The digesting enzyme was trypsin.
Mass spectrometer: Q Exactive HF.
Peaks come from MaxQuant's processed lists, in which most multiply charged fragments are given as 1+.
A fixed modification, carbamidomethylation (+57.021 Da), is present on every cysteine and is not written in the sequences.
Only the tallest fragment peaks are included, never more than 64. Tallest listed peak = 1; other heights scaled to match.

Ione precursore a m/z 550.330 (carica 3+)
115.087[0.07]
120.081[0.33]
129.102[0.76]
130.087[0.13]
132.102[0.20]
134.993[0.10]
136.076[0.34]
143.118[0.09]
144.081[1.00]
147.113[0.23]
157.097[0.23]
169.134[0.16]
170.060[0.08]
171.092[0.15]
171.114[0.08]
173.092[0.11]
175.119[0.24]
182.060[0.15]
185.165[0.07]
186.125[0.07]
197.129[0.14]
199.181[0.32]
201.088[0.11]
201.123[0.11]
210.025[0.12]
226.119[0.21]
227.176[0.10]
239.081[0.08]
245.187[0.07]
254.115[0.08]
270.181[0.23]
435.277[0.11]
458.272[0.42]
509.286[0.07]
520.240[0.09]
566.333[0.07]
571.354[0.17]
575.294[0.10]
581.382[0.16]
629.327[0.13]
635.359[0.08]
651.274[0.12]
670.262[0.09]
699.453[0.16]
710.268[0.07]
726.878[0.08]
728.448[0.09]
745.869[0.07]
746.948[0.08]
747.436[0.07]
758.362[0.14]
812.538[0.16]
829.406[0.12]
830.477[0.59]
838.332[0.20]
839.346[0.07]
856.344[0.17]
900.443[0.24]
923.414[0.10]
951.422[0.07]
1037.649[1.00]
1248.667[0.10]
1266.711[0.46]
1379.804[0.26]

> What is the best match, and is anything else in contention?
GVLLNDPQLKIPVSR
Conf.: 0.99

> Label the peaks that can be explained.
a2 (129.10); b2 (157.10); y1 (175.12); b3 (270.18); y4 (458.27); y5 (571.35); y6 (699.45); y13²⁺ (746.95); y7 (812.54); y9 (1037.65); y11 (1266.71); y12 (1379.80)

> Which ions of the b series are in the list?
b2 and b3.

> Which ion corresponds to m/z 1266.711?
The ion at m/z 1266.711 is y11, corresponding to the last 11 residues (NDPQLKIPVSR), charge 1+.